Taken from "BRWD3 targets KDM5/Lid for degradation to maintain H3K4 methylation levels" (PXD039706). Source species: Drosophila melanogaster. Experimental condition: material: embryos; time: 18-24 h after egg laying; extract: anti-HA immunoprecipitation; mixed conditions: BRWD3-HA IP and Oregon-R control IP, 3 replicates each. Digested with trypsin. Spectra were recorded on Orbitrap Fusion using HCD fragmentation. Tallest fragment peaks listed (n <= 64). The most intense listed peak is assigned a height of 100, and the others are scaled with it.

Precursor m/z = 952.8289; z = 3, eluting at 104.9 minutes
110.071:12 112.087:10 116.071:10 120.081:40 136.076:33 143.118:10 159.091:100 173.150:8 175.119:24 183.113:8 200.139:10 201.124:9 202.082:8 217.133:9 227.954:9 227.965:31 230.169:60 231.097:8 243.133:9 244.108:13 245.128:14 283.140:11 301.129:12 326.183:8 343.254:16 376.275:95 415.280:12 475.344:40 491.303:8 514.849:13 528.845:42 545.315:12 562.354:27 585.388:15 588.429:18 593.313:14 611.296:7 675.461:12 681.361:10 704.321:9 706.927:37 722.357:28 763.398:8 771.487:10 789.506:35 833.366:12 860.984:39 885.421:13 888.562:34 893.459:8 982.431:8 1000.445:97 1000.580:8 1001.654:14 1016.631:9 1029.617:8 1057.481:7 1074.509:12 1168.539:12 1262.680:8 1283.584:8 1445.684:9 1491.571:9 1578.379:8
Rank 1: [+229.1629]-SEFEYDPANSWGGWLVNSLVK[+229.1629] - 99%
Modified residues: a TMT 6/10/11-plex tag on the N-terminus and a TMT 6/10/11-plex tag on K21 | Formula: C127[13C]8H196N28[15N]2O38 | Precursor error: +3.9 ppm | Source protein: BcDNA.GH08385 (BcDNA.GH08385, Q9Y124) | Protein positions: 103-123 | Measured neutral mass: 2855.465 Da | Order taken from the database: S1-F3, P7-A8, N9-W14, L15-V16
Matched peaks:
376.275 y(1)
475.344 y(2)
588.429 y(3)
675.461 y(4)
789.506 y(5)
1001.654 y(7)
593.313 b(3)
722.357 b(4)
885.421 b(5)
1000.445 b(6)
1168.539 b(8)
771.487 y(5)-18
982.431 b(6)-18
183.113 internal SL-18
201.124 internal SL
202.082 internal NS
244.108 internal WG
283.140 internal PAN
301.129 internal WGG
120.081 imm F
136.076 imm Y
159.091 imm W
230.169 tag ion